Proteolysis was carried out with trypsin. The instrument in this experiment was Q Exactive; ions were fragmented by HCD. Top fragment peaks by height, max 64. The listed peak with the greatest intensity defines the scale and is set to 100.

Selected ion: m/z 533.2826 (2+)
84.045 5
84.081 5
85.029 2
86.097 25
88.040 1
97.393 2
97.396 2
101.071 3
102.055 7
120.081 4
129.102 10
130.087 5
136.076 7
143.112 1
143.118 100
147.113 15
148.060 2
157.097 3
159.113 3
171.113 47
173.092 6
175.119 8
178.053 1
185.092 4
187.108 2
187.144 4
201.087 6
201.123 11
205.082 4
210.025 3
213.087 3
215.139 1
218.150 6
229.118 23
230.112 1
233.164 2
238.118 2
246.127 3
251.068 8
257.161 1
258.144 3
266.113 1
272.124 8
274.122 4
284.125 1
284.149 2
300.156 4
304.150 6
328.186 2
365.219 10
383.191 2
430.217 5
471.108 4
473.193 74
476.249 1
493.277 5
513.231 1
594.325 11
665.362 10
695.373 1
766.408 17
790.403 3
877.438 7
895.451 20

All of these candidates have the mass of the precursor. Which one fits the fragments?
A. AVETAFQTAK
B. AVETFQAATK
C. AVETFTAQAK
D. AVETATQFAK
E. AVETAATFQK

The peptide is AVETATQFAK (D). b and y ions matched: 8 for A, 6 for B, 7 for C, 10 for D and 7 for E.

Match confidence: firm, 99%
Peaks accounted for:
mz,ion
143.118,a2+
171.113,b2+
229.118,internal VE
895.451,y8+
766.408,y7+
147.113,y1+
201.123,y2-NH3+
594.325,y5+
365.219,y3+
129.102,y1-H2O+
665.362,y6+
877.438,y8-H2O+
102.055,E immonium
173.092,internal TA
218.150,y2+
84.081,K-NH3 immonium
130.087,y1-NH3+
84.045,E-H2O immonium
493.277,y4+
120.081,F immonium
300.156,b3+
101.071,Q immonium
383.191,b4-H2O+
230.112,internal TQ
476.249,y4-NH3+